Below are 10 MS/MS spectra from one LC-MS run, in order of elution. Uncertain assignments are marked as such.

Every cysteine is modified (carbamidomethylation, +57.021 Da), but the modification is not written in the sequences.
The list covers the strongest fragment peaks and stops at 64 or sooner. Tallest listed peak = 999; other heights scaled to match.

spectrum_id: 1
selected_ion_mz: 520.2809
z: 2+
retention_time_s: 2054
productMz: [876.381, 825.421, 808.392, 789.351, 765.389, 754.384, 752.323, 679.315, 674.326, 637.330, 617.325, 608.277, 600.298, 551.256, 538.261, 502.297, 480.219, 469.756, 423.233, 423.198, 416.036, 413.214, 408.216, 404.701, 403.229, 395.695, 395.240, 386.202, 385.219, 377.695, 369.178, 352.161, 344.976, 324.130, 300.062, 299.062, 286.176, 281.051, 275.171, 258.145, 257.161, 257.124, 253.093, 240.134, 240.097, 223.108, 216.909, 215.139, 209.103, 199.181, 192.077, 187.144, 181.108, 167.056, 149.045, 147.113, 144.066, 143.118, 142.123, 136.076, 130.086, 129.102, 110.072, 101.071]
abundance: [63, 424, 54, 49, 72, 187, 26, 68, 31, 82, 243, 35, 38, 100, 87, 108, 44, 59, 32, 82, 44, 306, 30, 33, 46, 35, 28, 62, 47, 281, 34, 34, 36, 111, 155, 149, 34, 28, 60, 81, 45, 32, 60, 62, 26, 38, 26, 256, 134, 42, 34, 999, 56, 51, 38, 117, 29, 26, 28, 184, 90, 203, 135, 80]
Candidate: TIAHDVQQK (prob. 0.99)
Matched peaks:
* 187.14 = a2
* 825.42 = y7
* 413.21 = y7 2+
* 377.70 = y6 2+
* 215.14 = b2
* 617.33 = y5
* 129.10 = y1-H2O
* 754.38 = y6
* 110.07 = imm(H)
* 209.10 = AH internal
* 147.11 = y1
* 324.13 = AHD internal
* 502.30 = y4
* 130.09 = y1-NH3
* 538.26 = b5
* 637.33 = b6
* 423.20 = AHDV internal
* 258.15 = y2-NH3
* 101.07 = imm(Q)
* 765.39 = b7
* 386.20 = y3-NH3
* 275.17 = y2
* 253.09 = HD internal
* 469.76 = y8 2+
* 181.11 = AH-CO internal
* 808.39 = y7-NH3
* 385.22 = y3-H2O
* 403.23 = y3
* 257.16 = y2-H2O
* 480.22 = HDVQ internal
* 600.30 = y5-NH3
* 369.18 = y6-NH3 2+
* 286.18 = b3
* 352.16 = HDV internal
* 404.70 = y7-NH3 2+
* 257.12 = QQ internal
* 423.23 = b4
* 395.24 = a4

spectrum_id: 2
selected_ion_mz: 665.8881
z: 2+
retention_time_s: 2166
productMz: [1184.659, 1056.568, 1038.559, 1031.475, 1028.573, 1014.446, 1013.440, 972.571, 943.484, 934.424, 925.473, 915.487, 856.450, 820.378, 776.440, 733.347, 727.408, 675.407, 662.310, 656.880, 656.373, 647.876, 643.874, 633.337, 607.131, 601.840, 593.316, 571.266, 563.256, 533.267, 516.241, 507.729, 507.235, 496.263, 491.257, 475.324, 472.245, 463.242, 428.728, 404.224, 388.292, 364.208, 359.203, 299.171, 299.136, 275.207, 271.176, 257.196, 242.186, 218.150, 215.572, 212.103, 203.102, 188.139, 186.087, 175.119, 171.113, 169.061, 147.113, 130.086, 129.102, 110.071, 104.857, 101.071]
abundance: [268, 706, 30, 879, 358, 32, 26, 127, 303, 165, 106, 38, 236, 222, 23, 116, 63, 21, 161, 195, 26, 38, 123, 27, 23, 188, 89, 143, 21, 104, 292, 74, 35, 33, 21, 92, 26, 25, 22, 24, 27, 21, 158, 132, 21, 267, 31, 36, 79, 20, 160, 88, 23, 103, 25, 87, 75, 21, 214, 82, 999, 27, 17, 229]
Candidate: unknown

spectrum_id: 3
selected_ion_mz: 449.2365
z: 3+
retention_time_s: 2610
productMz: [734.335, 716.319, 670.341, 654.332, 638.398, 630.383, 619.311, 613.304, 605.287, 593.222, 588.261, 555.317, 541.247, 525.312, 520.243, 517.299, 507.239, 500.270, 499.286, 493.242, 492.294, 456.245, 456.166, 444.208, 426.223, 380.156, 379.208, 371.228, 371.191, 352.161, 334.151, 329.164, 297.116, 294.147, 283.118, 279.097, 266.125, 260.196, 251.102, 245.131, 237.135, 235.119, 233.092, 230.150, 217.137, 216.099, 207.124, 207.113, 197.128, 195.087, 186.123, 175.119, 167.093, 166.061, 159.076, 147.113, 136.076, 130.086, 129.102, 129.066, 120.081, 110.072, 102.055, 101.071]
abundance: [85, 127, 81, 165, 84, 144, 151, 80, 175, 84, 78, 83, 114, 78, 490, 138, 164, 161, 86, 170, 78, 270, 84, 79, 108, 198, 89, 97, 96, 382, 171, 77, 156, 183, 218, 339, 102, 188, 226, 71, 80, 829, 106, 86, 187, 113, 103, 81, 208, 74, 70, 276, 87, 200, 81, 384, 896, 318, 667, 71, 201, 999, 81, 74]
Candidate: HSCAHLLGHALK at M+2 (prob. 0.85); else QDLTEELEQLK (prob. 0.05)
Matched peaks for the first candidate:
* 110.07 = imm(H)
* 129.10 = y1-H2O
* 147.11 = y1
* 130.09 = y1-NH3
* 260.20 = y2
* 507.24 = b9 2+
* 297.12 = b5 2+
* 266.13 = GHA internal
* 379.21 = LGHA internal
* 456.17 = b4
* 593.22 = b5
* 638.40 = y6
* 525.31 = y5

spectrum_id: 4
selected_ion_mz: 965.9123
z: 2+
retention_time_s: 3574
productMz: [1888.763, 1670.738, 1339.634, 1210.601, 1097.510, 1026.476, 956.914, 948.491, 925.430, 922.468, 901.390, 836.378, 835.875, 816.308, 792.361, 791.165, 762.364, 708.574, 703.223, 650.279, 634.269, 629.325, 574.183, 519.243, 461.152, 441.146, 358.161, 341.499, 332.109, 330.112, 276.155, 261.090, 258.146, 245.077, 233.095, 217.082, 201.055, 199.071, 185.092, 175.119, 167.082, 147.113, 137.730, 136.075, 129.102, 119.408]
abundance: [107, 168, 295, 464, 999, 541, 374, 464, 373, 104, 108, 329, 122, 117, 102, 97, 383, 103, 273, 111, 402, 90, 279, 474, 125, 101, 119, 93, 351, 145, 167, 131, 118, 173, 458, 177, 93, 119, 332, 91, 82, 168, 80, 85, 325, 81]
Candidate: no confident match

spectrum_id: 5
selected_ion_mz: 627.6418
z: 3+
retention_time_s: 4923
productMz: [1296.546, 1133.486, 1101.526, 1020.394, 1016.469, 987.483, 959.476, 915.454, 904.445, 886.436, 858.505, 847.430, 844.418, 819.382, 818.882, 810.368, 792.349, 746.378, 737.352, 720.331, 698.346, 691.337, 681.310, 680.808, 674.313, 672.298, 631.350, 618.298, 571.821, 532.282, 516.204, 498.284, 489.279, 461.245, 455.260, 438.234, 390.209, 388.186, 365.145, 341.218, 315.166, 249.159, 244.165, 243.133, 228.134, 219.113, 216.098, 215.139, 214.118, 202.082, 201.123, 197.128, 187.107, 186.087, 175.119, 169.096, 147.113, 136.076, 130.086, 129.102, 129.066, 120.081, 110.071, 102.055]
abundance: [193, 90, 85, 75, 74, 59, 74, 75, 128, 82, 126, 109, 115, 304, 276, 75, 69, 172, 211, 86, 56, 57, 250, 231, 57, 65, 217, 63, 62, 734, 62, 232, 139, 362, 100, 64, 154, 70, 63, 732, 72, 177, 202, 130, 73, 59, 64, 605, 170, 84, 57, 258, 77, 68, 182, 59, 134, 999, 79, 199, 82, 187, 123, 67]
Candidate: EVHGDISLN[Deamidated]AGSFDYKK (prob. 0.30); else EVHGDISLNAGSFDYKK at M+1 (prob. 0.30); else none of these (prob. 0.40)
Matched peaks for the first candidate:
* 136.08 = imm(Y)
* 129.10 = y1-H2O
* 120.08 = imm(F)
* 147.11 = y1
* 110.07 = imm(H)
* 844.42 = y7
* 720.33 = b7-H2O
* 130.09 = y1-NH3
* 915.45 = y8
* 102.06 = a1
* 201.12 = a2

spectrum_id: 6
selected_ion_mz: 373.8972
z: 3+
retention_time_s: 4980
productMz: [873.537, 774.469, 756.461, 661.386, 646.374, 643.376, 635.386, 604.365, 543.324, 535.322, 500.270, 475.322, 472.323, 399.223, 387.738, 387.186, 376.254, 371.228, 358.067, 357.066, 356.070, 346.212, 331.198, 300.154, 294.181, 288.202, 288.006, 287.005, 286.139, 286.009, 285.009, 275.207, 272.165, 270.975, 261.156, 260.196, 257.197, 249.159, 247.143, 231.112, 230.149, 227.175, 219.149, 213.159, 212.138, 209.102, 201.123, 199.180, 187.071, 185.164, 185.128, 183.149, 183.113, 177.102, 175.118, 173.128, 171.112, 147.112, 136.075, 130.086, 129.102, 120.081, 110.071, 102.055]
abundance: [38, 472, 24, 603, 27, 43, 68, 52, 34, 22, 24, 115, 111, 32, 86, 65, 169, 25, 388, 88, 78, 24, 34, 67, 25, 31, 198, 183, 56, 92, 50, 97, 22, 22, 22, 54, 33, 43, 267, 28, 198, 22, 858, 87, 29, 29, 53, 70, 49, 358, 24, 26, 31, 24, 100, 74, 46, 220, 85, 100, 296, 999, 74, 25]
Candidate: unidentified

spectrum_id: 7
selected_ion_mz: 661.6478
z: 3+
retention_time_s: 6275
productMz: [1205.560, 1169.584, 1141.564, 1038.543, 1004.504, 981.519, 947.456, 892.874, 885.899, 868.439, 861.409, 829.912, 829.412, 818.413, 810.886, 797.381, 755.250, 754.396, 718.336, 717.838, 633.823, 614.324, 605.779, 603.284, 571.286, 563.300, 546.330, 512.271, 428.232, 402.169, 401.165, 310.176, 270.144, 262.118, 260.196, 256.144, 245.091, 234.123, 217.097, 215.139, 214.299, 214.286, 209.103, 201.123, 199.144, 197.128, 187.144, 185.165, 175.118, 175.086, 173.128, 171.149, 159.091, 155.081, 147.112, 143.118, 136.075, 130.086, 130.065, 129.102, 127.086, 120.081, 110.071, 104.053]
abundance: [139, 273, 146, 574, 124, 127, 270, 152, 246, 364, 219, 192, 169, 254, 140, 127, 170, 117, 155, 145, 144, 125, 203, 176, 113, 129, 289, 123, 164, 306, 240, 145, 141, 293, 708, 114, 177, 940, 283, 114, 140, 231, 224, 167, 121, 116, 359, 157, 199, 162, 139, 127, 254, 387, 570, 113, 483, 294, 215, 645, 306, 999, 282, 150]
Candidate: not identified

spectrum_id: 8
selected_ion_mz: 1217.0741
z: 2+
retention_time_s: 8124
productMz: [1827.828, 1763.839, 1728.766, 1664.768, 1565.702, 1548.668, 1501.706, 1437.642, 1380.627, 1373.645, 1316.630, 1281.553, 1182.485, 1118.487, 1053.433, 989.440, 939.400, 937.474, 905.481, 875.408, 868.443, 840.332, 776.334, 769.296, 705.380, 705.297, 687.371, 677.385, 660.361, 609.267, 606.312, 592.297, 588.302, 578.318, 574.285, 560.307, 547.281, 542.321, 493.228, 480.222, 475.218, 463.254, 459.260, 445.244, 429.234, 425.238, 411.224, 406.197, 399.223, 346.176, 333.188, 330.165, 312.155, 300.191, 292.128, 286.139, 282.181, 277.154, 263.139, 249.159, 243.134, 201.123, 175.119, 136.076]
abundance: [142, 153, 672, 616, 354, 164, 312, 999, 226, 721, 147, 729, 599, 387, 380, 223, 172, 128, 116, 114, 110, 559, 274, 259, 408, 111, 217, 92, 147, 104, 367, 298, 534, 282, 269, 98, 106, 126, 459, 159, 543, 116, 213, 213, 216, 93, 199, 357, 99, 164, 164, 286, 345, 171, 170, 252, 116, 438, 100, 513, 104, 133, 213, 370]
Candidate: YIESLVFQGLVENNACEQAAR and a sodium ion in place of a proton (+21.982 Da), position not fixed by the fragments (prob. 0.20); else YLESLVFQGLVENNACEQAAR plus a sodium ion in place of a proton (+21.982 Da), site not determined (prob. 0.20); else none of these (prob. 0.60)
Matched peaks for the first candidate:
* 1728.77 = y15
* 475.22 = b4-H2O
* 588.30 = b5-H2O
* 249.16 = a2
* 493.23 = b4
* 277.15 = b2
* 705.38 = b6
* 136.08 = imm(Y)
* 606.31 = b5
* 406.20 = b3
* 312.16 = IES-H2O internal
* 330.17 = IES internal
* 578.32 = a5
* 687.37 = b6-H2O
* 429.23 = ESLV internal
* 175.12 = y1
* 300.19 = SLV internal
* 1827.83 = y16
* 282.18 = SLV-H2O internal
* 677.39 = a6

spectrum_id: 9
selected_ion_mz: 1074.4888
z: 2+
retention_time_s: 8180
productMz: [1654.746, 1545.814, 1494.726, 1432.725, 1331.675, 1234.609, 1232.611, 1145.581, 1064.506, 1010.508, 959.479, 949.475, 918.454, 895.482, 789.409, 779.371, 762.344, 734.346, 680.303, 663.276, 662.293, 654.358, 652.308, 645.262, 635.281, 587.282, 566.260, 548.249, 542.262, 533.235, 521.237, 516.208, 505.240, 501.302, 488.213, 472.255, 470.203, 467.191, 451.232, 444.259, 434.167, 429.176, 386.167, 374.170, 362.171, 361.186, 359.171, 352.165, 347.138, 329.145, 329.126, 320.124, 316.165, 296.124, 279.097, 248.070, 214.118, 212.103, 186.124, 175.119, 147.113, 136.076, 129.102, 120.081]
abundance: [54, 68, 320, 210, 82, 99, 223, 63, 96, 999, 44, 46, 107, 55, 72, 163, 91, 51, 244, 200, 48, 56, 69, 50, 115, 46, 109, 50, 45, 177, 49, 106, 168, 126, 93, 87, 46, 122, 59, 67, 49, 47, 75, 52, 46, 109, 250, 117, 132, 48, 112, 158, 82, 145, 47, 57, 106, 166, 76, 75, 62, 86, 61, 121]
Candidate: CSVFCPYGIDTAEISMAAR (prob. 0.90)
Matched peaks:
* 1494.73 = y14
* 347.14 = b3
* 120.08 = imm(F)
* 329.13 = b3-H2O
* 1234.61 = y12
* 1064.51 = y10
* 136.08 = imm(Y)
* 175.12 = y1
* 248.07 = b2
* 1654.75 = y15
* 949.48 = y9

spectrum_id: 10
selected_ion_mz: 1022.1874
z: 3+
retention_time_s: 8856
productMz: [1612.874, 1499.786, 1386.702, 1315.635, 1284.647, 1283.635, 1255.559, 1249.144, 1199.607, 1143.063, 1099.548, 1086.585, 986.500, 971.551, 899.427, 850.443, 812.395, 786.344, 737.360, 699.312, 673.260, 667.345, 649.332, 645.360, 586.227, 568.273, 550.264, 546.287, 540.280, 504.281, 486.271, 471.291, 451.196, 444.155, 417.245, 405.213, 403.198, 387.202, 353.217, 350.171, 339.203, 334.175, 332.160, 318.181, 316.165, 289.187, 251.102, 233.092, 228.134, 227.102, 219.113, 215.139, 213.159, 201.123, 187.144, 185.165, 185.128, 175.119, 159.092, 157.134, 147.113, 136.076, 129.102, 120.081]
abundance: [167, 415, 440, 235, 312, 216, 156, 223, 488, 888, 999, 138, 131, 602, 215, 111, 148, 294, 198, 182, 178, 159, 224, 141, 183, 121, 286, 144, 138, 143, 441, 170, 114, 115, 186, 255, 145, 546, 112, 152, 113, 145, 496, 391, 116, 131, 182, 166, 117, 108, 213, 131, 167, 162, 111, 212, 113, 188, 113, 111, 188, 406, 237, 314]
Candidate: YSVFAVISPEGCAAILWNDPSK[Methyl]VEQAAK (prob. 0.85); else none of these (prob. 0.15)
Matched peaks:
* 1099.55 = y20 2+
* 1143.06 = y21 2+
* 971.55 = y9
* 332.16 = b3-H2O
* 1199.61 = y22 2+
* 1386.70 = y12
* 1499.79 = y13
* 136.08 = imm(Y)
* 318.18 = VFA internal
* 120.08 = imm(F)
* 550.26 = b5-H2O
* 405.21 = SVFA internal
* 129.10 = y1-H2O
* 649.33 = b6-H2O
* 1249.14 = y23 2+
* 219.11 = FA internal
* 185.17 = VI-CO internal
* 147.11 = y1
* 417.25 = y4
* 586.23 = PEGCAA internal
* 251.10 = b2
* 1612.87 = y14
* 213.16 = VI internal
* 233.09 = b2-H2O
* 201.12 = y2-NH3
* 667.35 = b6
* 350.17 = b3
* 334.18 = SVF internal
* 546.29 = y5
* 645.36 = y6
* 540.28 = a5
* 1086.59 = y10
* 986.50 = y18 2+
* 289.19 = y3
* 568.27 = b5
* 316.17 = SVF-H2O internal
* 444.16 = PEGC internal
* 185.13 = AI internal
* 159.09 = imm(W)
* 157.13 = AI-CO internal
* 227.10 = PE internal

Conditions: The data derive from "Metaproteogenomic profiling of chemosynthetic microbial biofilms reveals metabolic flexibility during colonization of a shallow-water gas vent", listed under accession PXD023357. Conditions of this sample: organism: microbial mat metagenome (Epsilon- and Gammaproteobacteria); material: filamentous microbial biofilm; setting: shallow-water marine gas vent, about 3 m depth; extract: total protein, Laemmli buffer and urea, in-gel trypsin digest; method: label-free nanoLC-MS/MS, C18, Q Exactive HF, data-dependent acquisition. Protease: trypsin.